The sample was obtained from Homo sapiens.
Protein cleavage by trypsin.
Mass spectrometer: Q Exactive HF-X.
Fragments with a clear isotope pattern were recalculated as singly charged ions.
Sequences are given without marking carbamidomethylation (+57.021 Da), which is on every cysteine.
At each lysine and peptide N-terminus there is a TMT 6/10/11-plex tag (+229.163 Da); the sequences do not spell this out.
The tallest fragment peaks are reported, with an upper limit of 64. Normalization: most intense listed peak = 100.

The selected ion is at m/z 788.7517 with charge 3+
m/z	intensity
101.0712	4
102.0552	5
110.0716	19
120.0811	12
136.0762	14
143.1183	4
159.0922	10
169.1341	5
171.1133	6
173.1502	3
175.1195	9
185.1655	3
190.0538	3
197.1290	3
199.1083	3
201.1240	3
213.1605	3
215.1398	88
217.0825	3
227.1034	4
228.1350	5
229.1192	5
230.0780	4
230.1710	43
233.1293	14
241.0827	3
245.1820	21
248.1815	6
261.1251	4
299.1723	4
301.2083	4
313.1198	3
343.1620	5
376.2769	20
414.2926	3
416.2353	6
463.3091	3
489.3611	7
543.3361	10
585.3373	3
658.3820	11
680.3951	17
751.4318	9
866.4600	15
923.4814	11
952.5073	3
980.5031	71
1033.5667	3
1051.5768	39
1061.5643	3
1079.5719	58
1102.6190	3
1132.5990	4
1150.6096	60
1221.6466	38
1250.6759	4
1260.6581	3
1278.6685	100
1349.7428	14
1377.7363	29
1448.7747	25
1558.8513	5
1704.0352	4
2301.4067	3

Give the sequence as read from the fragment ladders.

Charge 3+ and m/z 788.7517 put the neutral mass of the precursor at 2363.233 Da.

b fragments, read from the N-terminus, starting with one proton (1.007):
b1 301.2083: +300.2010 = A with the terminal +229.16
b2 414.2926: +113.0843 = L/I
b3 543.3361: +129.0435 = E
b4 680.3951: +137.0590 = H
b5 751.4318: +71.0367 = A
b6 866.4600: +115.0282 = D
b7 923.4814: +57.0214 = G
b8 980.5031: +57.0217 = G
b9 1079.5719: +99.0688 = V
b10 1150.6096: +71.0377 = A
b11 1221.6466: +71.0370 = A
b12 1278.6685: +57.0219 = G
b13 1377.7363: +99.0678 = V
b14 1448.7747: +71.0384 = A
From the last b ion to the whole peptide (MH+, less water): 897.46 = an unread stretch

The steps fix ALEHADGGVAAGVA[897.46], where a mass stands for residues that they leave open. Read L as L or I.

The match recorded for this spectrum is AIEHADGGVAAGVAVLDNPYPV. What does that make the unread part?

VLDNPYPV accounts for the 897.46 gap (calc. 897.460).
Peptide mass: 2363.232 Da (calculated).

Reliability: 99%
Fragment ions:
102.0552: E immonium
110.0716: H immonium
136.0762: Y immonium
143.1183: internal VA-CO
171.1133: internal VA
185.1655: internal VL-CO
197.1290: y2-H2O
201.1240: internal LD-CO
213.1605: internal VL
215.1398: y2
228.1350: internal GVA
229.1192: internal LD
230.0780: internal DN
230.1710: intact tag
233.1293: internal PY-CO
261.1251: internal PY
299.1723: internal GVAA
301.2083: b1
343.1620: internal LDN
414.2926: b2
543.3361: b3
680.3951: b4
751.4318: b5
866.4600: b6
923.4814: b7
952.5073: a8
980.5031: b8
1051.5768: a9
1061.5643: b9-H2O
1079.5719: b9
1132.5990: b10-H2O
1150.6096: b10
1221.6466: b11
1250.6759: a12
1260.6581: b12-H2O
1278.6685: b12
1349.7428: a13
1377.7363: b13
1448.7747: b14